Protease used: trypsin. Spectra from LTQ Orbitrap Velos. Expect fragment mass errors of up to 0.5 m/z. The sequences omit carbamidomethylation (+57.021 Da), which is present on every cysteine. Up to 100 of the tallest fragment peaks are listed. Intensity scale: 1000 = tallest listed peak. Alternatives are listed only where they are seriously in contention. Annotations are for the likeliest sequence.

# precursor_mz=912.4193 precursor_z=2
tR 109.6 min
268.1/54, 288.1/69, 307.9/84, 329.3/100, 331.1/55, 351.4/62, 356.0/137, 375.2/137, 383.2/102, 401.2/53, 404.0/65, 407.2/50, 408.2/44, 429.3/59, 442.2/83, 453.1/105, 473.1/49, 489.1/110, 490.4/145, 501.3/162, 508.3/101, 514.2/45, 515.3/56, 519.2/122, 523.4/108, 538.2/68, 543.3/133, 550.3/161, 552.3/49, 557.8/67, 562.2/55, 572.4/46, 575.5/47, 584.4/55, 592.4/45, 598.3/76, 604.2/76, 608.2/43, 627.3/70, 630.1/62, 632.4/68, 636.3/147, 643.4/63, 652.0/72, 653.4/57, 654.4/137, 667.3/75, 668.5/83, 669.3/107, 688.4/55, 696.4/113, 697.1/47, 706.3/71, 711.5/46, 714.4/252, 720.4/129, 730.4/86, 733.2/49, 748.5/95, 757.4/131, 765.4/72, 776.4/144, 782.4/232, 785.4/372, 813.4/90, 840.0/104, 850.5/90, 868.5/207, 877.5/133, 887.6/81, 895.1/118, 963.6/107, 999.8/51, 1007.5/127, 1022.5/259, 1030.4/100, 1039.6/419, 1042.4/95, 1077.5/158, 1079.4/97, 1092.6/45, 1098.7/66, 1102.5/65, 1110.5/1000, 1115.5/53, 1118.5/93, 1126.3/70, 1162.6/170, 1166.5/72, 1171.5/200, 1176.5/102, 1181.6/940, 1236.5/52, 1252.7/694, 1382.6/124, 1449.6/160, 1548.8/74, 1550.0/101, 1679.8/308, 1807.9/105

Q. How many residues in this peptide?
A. Residue count: 16.

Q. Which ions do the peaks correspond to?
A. 375.2 [y3+]; 490.4 [y4+]; 653.4 [y5+]; 782.4 [y6+]; 1039.6 [y8+]; 1110.5 [y9+]; 1181.6 [y10+]; 1252.7 [y11+]; 572.4 [b5+]; 643.4 [b6+]; 714.4 [b7+]; 785.4 [b8+]; 1042.4 [b10+]; 1171.5 [b11+]; 1449.6 [b13+]; 1548.8 [b14+]; 636.3 [y5-NH3+]; 765.4 [y6-NH3+]; 1022.5 [y8-NH3+]; 1092.6 [y9-H2O+]; 696.4 [b7-H2O+]; 757.4 [a8+]

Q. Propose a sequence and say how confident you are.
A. AEELEAAAQEEYDVEK, confident, 99%

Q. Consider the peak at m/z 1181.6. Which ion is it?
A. It is y10+ at m/z 1181.6: the last 10 residues (AAQEEYDVEK), charge 1+.

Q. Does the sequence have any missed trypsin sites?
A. No, none.

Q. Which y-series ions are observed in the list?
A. y3, y4, y5, y6, y8, y9, y10 and y11.